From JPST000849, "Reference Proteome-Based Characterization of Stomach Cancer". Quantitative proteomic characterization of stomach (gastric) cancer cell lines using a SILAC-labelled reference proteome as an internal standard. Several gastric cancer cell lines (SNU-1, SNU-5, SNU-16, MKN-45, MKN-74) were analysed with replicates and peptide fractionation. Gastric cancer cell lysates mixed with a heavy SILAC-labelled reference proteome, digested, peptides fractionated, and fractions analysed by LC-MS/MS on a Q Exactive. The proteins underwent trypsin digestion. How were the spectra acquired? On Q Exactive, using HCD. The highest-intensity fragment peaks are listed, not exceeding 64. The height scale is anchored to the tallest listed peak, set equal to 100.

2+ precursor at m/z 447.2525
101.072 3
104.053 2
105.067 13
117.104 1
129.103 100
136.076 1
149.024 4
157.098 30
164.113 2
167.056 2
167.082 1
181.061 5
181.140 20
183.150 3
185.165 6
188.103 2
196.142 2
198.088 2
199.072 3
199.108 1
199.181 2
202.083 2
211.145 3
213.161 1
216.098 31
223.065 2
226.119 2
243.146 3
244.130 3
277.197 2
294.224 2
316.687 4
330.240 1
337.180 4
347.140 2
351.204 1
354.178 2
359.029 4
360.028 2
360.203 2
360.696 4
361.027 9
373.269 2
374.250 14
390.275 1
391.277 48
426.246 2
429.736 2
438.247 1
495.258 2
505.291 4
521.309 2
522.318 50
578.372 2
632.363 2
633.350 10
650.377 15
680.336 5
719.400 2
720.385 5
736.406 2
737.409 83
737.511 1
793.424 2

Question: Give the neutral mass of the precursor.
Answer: Multiplying (m/z − 1.00728) by 2 gives a neutral mass of 892.490 Da.

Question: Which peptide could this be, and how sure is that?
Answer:
#1 GVSQMPLR[+6.0201], probability 0.99

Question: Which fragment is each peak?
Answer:
m/z 101.072: imm. Q
m/z 104.053: imm. M
m/z 129.103: a2
m/z 157.098: b2
m/z 164.113: y1-NH3
m/z 181.140: y1
m/z 183.150: int(PL-CO)
m/z 188.103: int(SQ-CO)
m/z 198.088: int(SQ-H2O)
m/z 211.145: int(PL)
m/z 216.098: int(SQ)
m/z 226.119: b3-H2O
m/z 244.130: b3
m/z 277.197: y2-NH3
m/z 294.224: y2
m/z 347.140: int(SQM)
m/z 354.178: b4-H2O
m/z 360.203: y6-H2O²⁺
m/z 360.696: y6-NH3²⁺
m/z 373.269: y3-H2O
m/z 374.250: y3-NH3
m/z 391.277: y3
m/z 438.247: p-H2O²⁺
m/z 505.291: y4-NH3
m/z 522.318: y4
m/z 633.350: y5-NH3
m/z 650.377: y5
m/z 719.400: y6-H2O
m/z 720.385: y6-NH3
m/z 737.409: y6

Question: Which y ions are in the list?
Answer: y1, y2, y3, y4, y5 and y6.